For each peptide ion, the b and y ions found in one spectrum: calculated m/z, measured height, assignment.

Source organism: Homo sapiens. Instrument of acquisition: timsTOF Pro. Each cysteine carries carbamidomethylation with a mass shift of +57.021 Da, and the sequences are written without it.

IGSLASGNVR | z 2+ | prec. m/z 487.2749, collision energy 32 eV
388.230 | 46 (y3)
442.266 | 23 (b5)
445.252 | 70 (y4)
532.284 | 68 (y5)
603.321 | 100 (y6)
716.405 | 73 (y7)
803.437 | 49 (y8)
860.458 | 30 (y9)

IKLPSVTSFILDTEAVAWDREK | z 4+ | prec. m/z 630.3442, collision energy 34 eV
242.186 | 36 (b2)
276.155 | 46 (y2)
539.355 | 28 (b5)
547.283 | 26 (y4)
638.424 | 73 (b6)
660.315 | 52 (y11 2+)
716.857 | 76 (y12 2+)
733.363 | 34 (y5)
804.400 | 100 (y6)
826.503 | 62 (b8)
903.468 | 85 (y7)
974.505 | 15 (y8)
1103.548 | 38 (y9)
1204.596 | 38 (y10)
1319.623 | 26 (y11)

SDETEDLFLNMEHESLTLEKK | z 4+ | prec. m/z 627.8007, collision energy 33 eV
203.066 | 100 (b2)
433.157 | 61 (b4)
607.325 | 71 (y10 2+)
618.382 | 64 (y5)
677.226 | 37 (b6)
729.867 | 84 (y12 2+)
731.466 | 69 (y6)
781.327 | 43 (b13 2+)
790.310 | 90 (b7)
1084.600 | 84 (y9)

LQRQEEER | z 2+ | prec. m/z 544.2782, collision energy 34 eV
433.204 | 83 (y3)
562.247 | 69 (y4)
655.352 | 100 (b5)
784.395 | 89 (b6)
846.406 | 31 (y6)
913.437 | 57 (b7)

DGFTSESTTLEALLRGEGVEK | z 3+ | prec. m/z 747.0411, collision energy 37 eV
320.124 | 27 (b3)
375.224 | 57 (y3)
421.172 | 19 (b4)
508.204 | 32 (b5)
536.311 | 41 (y10 2+)
600.833 | 71 (y11 2+)
618.309 | 46 (y6)
657.375 | 65 (y12 2+)
758.422 | 42 (y14 2+)
774.410 | 15 (y7)
801.938 | 16 (y15 2+)
839.918 | 48 (b16 2+)
866.460 | 42 (y16 2+)
909.976 | 100 (y17 2+)
960.500 | 72 (y18 2+)
1000.579 | 42 (y9)
1034.034 | 32 (y19 2+)
1071.616 | 21 (y10)
1200.658 | 24 (y11)

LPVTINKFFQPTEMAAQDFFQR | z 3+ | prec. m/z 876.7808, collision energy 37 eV
310.213 | 39 (b3)
411.260 | 41 (b4)
450.246 | 61 (y3)
456.222 | 60 (y7 2+)
457.279 | 67 (b8 2+)
557.261 | 74 (y9 2+)
594.842 | 54 (b10 2+)
621.782 | 36 (y10 2+)
638.387 | 68 (b6)
712.341 | 6 (y5)
720.832 | 63 (y12 2+)
758.414 | 55 (b13 2+)
766.482 | 33 (b7)
784.862 | 48 (y13 2+)
823.934 | 30 (b14 2+)
840.400 | 44 (y6)
859.453 | 57 (b15 2+)
911.437 | 30 (y7)
913.551 | 7 (b8)
982.474 | 13 (y8)
1016.514 | 100 (b18 2+)
1109.541 | 49 (y18 2+)
1188.678 | 36 (b10)
1209.599 | 45 (y20 2+)
1242.557 | 31 (y10)
1343.605 | 32 (y11)
1440.658 | 43 (y12)

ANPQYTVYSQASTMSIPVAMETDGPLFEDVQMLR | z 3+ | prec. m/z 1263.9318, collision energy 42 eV
419.243 | 56 (y3)
547.302 | 72 (y4)
574.262 | 8 (b5)
646.370 | 60 (y5)
675.310 | 40 (b6)
761.397 | 40 (y6)
774.378 | 74 (b7)
890.440 | 37 (y7)
926.434 | 73 (y16 2+)
937.441 | 98 (b8)
1024.473 | 28 (b9)
1024.495 | 100 (y18 2+)
1037.508 | 38 (y8)
1081.037 | 56 (y19 2+)
1150.593 | 87 (y9)
1152.532 | 40 (b10)
1223.569 | 15 (b11)
1240.597 | 67 (y22 2+)
1419.694 | 39 (y12)

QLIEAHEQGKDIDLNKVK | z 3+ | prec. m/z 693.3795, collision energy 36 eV
355.234 | 71 (b3)
601.403 | 27 (y5)
693.883 | 48 (y12 2+)
716.430 | 46 (y6)
762.412 | 49 (y13 2+)
797.931 | 100 (y14 2+)
829.514 | 51 (y7)
862.452 | 98 (y15 2+)
918.994 | 66 (y16 2+)
966.513 | 34 (b17 2+)
975.536 | 52 (y17 2+)
1129.658 | 53 (y10)

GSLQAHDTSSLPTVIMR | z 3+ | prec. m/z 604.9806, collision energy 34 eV
358.710 | 100 (y6 2+)
594.299 | 75 (b6)
619.360 | 97 (y5)
709.326 | 67 (b7)
716.412 | 56 (y6)
897.406 | 67 (b9)
1097.522 | 71 (b11)
1104.608 | 35 (y10)

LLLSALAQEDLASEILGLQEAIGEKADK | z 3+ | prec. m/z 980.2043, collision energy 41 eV
262.140 | 47 (y2)
340.259 | 56 (b3)
427.292 | 43 (b4)
498.329 | 51 (b5)
544.783 | 73 (y10 2+)
590.314 | 36 (y5)
611.413 | 47 (b6)
629.836 | 100 (y12 2+)
647.336 | 46 (y6)
682.450 | 34 (b7)
742.920 | 54 (y14 2+)
760.420 | 54 (y7)
810.508 | 26 (b8)
831.457 | 13 (y8)
886.475 | 56 (y17 2+)
939.551 | 15 (b9)
960.500 | 38 (y9)
1000.531 | 68 (y19 2+)
1065.052 | 47 (y20 2+)
1088.558 | 37 (y10)
1129.082 | 63 (y21 2+)
1164.600 | 25 (y22 2+)
1167.662 | 16 (b11)
1221.142 | 62 (y23 2+)
1256.661 | 35 (y24 2+)
1258.664 | 25 (y12)
1300.177 | 41 (y25 2+)
1356.719 | 69 (y26 2+)

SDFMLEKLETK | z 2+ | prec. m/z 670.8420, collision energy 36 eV
248.160 | 24 (y2)
350.135 | 69 (b3)
377.203 | 52 (y3)
481.175 | 54 (b4)
490.287 | 66 (y4)
594.259 | 46 (b5)
618.382 | 37 (y5)
747.425 | 100 (y6)
860.509 | 49 (y7)
991.549 | 37 (y8)
1093.523 | 43 (b9)
1194.571 | 47 (b10)
1253.645 | 33 (y10)

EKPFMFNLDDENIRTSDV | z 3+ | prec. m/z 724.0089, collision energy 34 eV
421.193 | 39 (y4)
577.294 | 76 (y5)
619.282 | 65 (b10 2+)
633.307 | 40 (b5)
638.804 | 44 (y11 2+)
690.378 | 48 (y6)
804.421 | 100 (y7)
894.418 | 81 (b7)
1026.970 | 87 (b17 2+)
1048.491 | 85 (y9)
1163.517 | 74 (y10)
1390.645 | 29 (y12)

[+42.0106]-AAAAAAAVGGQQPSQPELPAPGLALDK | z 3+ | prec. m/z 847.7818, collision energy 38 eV
262.140 | 41 (y2)
327.166 | 40 (b4)
398.203 | 59 (b5)
446.261 | 24 (y4)
469.241 | 94 (b6)
497.800 | 16 (y10 2+)
540.278 | 100 (b7)
610.848 | 49 (y12 2+)
639.346 | 22 (b8)
674.877 | 36 (y13 2+)
696.367 | 28 (b9)
713.419 | 37 (y7)
753.389 | 20 (b10)
766.920 | 44 (y15 2+)
881.509 | 67 (y9)
952.000 | 30 (y19 2+)
994.593 | 28 (y10)
1001.534 | 35 (y20 2+)
1009.506 | 11 (b12)
1037.052 | 30 (y21 2+)
1072.571 | 46 (y22 2+)
1123.636 | 19 (y11)
1193.591 | 16 (b14)
1220.688 | 15 (y12)
1532.832 | 33 (y15)

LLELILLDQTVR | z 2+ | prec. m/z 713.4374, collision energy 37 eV
227.175 | 48 (b2)
356.218 | 96 (b3)
469.302 | 74 (b4)
503.294 | 35 (y4)
582.386 | 87 (b5)
618.321 | 80 (y5)
695.470 | 70 (b6)
731.405 | 51 (y6)
808.554 | 37 (b7)
844.489 | 100 (y7)
923.581 | 26 (b8)
957.573 | 64 (y8)
1070.657 | 34 (y9)
1199.699 | 26 (y10)
1312.783 | 15 (y11)